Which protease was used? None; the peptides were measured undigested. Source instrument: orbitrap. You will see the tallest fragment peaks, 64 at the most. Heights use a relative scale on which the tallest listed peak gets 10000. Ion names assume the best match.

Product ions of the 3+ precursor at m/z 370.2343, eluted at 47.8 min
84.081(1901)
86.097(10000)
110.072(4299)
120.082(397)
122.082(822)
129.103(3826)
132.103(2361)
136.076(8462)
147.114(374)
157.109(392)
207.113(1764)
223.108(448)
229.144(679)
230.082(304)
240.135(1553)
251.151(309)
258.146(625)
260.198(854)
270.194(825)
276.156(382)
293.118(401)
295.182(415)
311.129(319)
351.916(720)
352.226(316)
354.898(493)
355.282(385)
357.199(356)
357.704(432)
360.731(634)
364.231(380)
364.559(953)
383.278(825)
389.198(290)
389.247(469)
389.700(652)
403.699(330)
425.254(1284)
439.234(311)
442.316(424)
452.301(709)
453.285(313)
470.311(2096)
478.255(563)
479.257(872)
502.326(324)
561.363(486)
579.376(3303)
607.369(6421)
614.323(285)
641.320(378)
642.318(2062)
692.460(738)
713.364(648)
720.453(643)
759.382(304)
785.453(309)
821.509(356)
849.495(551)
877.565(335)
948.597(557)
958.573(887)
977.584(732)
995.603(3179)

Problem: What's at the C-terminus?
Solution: L/I, leucine or isoleucine.

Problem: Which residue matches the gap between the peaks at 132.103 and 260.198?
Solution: Gap 128.095: lysine (K), residue mass 128.095.

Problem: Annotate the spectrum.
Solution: 132.103 y(1) +L; 260.198 y(2) +K; 502.326 y(4) +IE; 270.194 b(2) +RL; 383.278 b(3) +L; 470.311 b(4) +S; 607.369 b(5) +H; 720.453 b(6) +I; 360.731 b(6)++; 849.495 b(7) +E; 425.254 b(7)++; 977.584 b(8) +K; 452.301 b(4)-H2O; 453.285 b(4)-NH3; 295.182 b(5)-H2O++; 355.282 a(3); 442.316 a(4); 579.376 a(5); 692.460 a(6); 364.231 prec-H2O+++; 364.559 prec-NH3+++; 240.135 EK-H2O internal; 251.151 HI internal; 258.146 EK internal; 84.081 Imm-K-NH3; 86.097 Imm-L/I; 110.072 Imm-H

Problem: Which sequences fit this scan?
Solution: RLLSHIEKL
ID confidence: confident, 99%

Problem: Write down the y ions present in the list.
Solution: y1, y2 and y4.

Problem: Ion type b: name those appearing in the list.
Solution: b2, b3, b4, b5, b6, b7 and b8.

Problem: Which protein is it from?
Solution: Cilium assembly protein DZIP1 (DZIP1, Q86YF9), residues 391 to 399.

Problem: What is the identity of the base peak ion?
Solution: Peak at m/z 86.097, assigned Imm-L/I: the immonium ion of leucine or isoleucine.